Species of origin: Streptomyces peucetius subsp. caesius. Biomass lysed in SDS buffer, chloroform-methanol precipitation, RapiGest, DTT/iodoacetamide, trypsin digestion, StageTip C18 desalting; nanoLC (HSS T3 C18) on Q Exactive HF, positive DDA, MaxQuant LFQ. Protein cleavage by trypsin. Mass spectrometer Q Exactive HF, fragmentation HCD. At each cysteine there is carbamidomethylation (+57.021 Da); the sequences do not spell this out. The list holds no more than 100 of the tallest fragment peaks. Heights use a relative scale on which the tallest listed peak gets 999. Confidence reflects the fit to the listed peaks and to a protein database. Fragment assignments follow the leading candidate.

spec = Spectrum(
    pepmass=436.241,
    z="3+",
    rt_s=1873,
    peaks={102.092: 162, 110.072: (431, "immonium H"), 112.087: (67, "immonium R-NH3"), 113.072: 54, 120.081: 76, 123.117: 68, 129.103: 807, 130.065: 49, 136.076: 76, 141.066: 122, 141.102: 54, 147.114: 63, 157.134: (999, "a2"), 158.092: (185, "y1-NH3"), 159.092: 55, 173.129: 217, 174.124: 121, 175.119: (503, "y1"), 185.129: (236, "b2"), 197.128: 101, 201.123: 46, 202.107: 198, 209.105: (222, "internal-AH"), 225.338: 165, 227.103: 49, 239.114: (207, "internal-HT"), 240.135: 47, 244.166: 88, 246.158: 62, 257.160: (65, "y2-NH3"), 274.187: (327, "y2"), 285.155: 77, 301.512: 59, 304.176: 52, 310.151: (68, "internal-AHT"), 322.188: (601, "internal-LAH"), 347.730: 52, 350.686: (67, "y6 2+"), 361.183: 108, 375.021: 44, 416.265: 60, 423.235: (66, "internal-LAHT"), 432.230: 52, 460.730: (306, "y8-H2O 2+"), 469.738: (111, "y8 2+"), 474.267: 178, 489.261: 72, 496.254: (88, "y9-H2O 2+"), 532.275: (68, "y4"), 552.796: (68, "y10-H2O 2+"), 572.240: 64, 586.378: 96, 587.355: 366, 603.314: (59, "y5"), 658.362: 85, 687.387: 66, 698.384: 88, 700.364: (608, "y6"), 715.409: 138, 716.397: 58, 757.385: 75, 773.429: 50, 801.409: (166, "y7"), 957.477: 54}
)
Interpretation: ALLAHTPAEEVR
Estimated confidence: high, 99%
Share of listed intensity explained: 55%
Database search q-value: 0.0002
Observed mass: 1305.701 Da
Order taken from the database: A1-L2, L3-A4